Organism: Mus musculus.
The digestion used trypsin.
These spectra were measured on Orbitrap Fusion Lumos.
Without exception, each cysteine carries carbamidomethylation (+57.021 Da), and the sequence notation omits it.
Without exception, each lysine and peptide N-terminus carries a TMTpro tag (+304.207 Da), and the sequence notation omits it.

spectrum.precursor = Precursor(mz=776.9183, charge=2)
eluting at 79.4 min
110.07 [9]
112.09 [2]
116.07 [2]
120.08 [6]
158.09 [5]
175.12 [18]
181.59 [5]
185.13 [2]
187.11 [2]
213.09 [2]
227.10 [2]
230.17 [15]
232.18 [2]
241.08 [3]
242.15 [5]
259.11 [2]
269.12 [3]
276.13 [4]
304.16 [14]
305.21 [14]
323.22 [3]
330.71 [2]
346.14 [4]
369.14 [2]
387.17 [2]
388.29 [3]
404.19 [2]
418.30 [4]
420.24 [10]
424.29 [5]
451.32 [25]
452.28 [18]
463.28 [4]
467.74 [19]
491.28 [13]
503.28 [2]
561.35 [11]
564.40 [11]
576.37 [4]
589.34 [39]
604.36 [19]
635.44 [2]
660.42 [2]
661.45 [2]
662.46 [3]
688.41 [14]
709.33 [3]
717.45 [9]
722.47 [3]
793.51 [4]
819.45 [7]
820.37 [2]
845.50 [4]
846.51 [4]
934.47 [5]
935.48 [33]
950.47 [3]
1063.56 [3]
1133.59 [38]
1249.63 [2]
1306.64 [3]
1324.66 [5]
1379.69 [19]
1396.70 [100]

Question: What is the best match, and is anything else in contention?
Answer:
  DALIQFQEER | 99%

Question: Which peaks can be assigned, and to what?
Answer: 175.12 (y1 +R) | 304.16 (y2 +E) | 1133.59 (y9) | 420.24 (b1 +D) | 491.28 (b2 +A) | 604.36 (b3 +L) | 717.45 (b4 +I) | 845.50 (b5 +Q) | 158.09 (y1-NH3) | 463.28 (a2) | 576.37 (a3) | 404.19 (QFQ internal) | 112.09 (Imm-R-NH3) | 120.08 (Imm-F) | 305.21 (intact tag) | 846.51 (b5+i)
Probably mixed in: FHVMDVQGSTEASAIK (3+, m/z 776.76): 451.32 (y1) | 564.40 (y2) | 589.34 (b2) | 635.44 (y3) | 688.41 (b3) | 722.47 (y4) | 793.51 (y5) | 819.45 (b4) | 934.47 (b5)